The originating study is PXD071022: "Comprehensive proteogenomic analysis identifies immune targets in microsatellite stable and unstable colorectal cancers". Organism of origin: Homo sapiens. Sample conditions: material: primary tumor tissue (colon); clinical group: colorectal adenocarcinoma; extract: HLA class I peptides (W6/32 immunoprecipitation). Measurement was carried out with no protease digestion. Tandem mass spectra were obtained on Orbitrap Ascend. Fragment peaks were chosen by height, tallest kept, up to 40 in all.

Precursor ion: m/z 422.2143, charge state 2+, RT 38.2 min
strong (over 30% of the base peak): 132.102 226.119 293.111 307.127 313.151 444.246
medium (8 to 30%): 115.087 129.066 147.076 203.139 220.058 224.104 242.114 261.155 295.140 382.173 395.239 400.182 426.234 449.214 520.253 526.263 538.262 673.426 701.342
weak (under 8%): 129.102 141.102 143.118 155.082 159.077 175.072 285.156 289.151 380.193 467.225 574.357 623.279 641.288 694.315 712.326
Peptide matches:
1) SSPQPGSAL (very high)
PTMs: none | Elemental formula: C35H58N10O14 | Monoisotopic mass: 842.4134 Da | Mass error: +0.8 ppm | Cleavages seen: 4 of 8
Identified fragments: 444.246 [y5], 313.151 [int SPQ], 132.102 [y1], 242.114 [int PGS], 295.140 [int SPQ-H2O], 203.139 [y2], 426.234 [y5-H2O], 147.076 [a2], 400.182 [b4], 538.262 [int PQPGSA], 224.104 [int PGS-H2O], 382.173 [b4-H2O], 694.315 [b8-H2O], 623.279 [b7-H2O], 175.072 [b2], 641.288 [b7], 380.193 [int PQPG], 712.326 [b8], 467.225 [int PQPGS]